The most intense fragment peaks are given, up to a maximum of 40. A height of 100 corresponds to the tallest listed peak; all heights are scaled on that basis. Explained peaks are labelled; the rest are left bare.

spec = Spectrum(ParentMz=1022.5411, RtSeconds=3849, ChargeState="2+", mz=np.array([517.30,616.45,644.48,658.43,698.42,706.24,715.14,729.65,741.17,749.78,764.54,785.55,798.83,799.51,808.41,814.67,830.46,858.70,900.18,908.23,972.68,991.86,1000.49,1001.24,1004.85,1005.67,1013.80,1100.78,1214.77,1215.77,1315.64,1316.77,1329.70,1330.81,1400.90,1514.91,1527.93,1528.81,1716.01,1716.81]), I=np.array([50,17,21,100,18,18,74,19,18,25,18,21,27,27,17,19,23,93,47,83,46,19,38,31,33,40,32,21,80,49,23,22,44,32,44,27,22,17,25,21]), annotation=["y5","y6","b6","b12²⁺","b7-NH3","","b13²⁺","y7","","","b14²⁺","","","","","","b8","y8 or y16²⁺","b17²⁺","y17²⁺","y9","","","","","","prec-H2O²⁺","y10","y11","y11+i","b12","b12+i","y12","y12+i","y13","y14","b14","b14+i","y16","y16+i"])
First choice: [Carbamidomethyl]-TAVSNNADNKNELVSLAVK [55%]; else none of these [45%]
Precursor neutral mass: 2043.068 Da

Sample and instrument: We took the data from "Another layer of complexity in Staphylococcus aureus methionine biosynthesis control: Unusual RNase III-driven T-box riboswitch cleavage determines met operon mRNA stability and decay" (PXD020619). The sample originates from Staphylococcus aureus subsp. aureus str. Newman. Conditions of this sample: strain: Newman; material: cells; medium: chemically defined medium without methionine; treatment: methionine addition after methionine deprivation; dose: 10 mM methionine; time: 240 min after methionine addition; method: Orbitrap Elite, label-free. The protease used was trypsin. Which fragmentation method? CID. MS2 resolution: low (0.5 m/z tolerance).